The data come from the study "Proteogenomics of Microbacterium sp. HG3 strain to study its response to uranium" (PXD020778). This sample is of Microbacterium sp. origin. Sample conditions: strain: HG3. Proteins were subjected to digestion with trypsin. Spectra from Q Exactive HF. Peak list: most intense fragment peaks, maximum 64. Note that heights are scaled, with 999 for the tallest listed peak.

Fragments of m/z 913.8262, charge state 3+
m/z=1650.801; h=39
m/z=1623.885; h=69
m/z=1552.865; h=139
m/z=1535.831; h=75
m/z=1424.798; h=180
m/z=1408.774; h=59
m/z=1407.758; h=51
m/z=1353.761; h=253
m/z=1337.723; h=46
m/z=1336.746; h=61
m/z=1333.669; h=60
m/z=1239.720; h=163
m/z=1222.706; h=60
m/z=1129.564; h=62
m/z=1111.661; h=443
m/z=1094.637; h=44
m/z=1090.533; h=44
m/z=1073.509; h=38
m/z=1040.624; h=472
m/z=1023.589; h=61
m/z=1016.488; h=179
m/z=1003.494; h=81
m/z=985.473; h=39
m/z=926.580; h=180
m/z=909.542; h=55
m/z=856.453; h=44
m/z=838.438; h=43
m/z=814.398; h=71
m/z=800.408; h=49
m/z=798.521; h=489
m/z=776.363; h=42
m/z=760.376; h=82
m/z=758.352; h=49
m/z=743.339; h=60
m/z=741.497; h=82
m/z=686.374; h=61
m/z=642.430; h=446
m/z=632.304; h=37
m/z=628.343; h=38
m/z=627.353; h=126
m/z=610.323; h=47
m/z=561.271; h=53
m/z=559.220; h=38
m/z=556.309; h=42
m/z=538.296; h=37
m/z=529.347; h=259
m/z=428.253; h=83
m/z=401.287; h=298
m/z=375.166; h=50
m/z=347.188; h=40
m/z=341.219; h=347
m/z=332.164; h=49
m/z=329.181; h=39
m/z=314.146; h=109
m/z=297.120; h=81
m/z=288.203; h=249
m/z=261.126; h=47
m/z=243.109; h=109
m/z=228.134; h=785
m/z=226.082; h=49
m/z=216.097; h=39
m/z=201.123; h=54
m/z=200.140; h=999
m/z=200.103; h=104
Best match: NILSQAGTAM(ox)LAQANQANQGVLQLLR (confident)
Modified residues: oxidation on M10
Backbone bonds with an ion: 21 of 25
Measured neutral mass: 2738.457 Da
Fragment matches: int. QA = 200.103 | a2 = 200.140 | int. LS = 201.123 | int. SQ = 216.097 | b2 = 228.134 | int. NQ = 243.109 | int. M(ox)L = 261.126 | y2 = 288.203 | int. QAN = 314.146 | int. LSQ = 329.181 | int. AM(ox)L = 332.164 | b3 = 341.219 | y3 = 401.287 | b4 = 428.253 | y4 = 529.347 | b5-H2O = 538.296 | b5 = 556.309 | b6-NH3 = 610.323 | b6 = 627.353 | y5 = 642.430 | y6 = 741.497 | y7 = 798.521 | b9-H2O = 838.438 | b9 = 856.453 | y8 = 926.580 | b10-H2O = 985.473 | b10 = 1003.494 | y9-NH3 = 1023.589 | y9 = 1040.624 | y10-NH3 = 1094.637 | y10 = 1111.661 | y11 = 1239.720 | y12-NH3 = 1336.746 | y12 = 1353.761 | y13 = 1424.798 | y14-NH3 = 1535.831 | y14 = 1552.865 | y15 = 1623.885